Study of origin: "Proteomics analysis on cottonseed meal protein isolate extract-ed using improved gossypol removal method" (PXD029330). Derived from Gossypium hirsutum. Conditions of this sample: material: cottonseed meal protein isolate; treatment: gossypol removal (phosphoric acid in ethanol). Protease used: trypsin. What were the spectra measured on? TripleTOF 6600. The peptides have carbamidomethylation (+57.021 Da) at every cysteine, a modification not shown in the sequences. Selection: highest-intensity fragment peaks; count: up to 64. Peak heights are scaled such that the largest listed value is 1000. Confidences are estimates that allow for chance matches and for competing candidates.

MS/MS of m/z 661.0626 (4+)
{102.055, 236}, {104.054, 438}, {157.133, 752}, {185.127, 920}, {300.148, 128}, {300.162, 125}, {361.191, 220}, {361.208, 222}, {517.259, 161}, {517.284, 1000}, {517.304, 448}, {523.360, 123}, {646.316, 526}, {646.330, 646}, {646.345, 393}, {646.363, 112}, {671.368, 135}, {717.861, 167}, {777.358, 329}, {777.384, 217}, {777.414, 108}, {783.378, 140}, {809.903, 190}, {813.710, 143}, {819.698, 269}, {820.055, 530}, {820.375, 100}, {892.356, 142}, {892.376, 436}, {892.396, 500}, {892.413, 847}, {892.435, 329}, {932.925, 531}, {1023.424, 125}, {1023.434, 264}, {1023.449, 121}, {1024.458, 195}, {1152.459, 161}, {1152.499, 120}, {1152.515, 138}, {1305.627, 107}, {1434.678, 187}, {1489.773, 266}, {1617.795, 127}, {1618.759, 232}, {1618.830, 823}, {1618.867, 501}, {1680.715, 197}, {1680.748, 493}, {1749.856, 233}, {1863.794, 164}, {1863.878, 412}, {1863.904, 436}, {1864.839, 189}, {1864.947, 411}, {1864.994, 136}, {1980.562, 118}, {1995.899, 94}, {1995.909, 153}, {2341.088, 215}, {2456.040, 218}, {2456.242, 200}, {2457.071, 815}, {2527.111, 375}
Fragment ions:
ion	m/z
y_4	517.284
y_5	646.330
y_6	777.384
y_7	892.396
y_8	1023.434
y_9	1152.499
y_22+++	819.698
b_2	185.127
b_15	1489.773
b_16	1618.830
b_16++	809.903
b_17	1749.856
b_19	1995.909
a_2	157.133
immonium E	102.055
immonium M	104.054
Sequence: LADGASRPPKPGDVQEMDMEGVWR - high, 90%
PTMs: none
Chemical formula: C112H177N33O37S2
Calculated monoisotopic mass: 2640.2425 Da
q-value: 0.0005